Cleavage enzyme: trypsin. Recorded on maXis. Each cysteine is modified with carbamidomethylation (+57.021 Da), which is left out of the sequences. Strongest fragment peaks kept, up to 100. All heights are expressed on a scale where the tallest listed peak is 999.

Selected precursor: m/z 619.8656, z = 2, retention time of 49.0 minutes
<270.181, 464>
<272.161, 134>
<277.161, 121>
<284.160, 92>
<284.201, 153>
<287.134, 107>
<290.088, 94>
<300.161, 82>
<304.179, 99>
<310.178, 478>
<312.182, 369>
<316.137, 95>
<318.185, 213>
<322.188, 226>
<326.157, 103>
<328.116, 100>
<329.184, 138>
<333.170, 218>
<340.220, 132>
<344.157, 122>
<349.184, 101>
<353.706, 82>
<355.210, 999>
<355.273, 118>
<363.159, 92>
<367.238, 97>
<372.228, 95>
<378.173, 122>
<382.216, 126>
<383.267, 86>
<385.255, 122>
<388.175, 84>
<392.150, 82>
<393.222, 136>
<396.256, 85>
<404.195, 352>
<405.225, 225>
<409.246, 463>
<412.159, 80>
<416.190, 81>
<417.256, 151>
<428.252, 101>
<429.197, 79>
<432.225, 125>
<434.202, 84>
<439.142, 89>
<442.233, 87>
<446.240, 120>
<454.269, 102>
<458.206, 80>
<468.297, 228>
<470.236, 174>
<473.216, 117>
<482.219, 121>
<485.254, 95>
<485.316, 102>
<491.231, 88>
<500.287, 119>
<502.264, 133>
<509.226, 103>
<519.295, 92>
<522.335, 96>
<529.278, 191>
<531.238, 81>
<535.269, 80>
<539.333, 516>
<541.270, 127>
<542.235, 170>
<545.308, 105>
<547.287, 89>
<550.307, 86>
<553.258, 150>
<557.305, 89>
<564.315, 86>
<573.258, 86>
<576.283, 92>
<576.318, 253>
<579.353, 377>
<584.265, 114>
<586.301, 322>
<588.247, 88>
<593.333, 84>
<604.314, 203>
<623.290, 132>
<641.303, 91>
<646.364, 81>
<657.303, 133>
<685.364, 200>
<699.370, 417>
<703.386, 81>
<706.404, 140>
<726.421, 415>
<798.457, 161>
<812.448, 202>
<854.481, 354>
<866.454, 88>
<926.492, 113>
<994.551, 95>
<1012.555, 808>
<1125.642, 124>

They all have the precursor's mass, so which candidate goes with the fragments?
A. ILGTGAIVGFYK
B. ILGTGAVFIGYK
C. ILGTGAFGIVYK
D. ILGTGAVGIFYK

Choice C (ILGTGAFGIVYK).

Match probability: 99%
Identified fragments: 270.181 int(GIV); 272.161 int(LGT); 284.201 b3; 287.134 int(GTGA); 310.178 y2; 318.185 int(FGI); 329.184 int(LGTG); 367.238 b4-H2O; 409.246 y3; 522.335 y4; 579.353 y5; 726.421 y6; 854.481 y8; 994.551 y10-H2O; 1012.555 y10; 1125.642 y11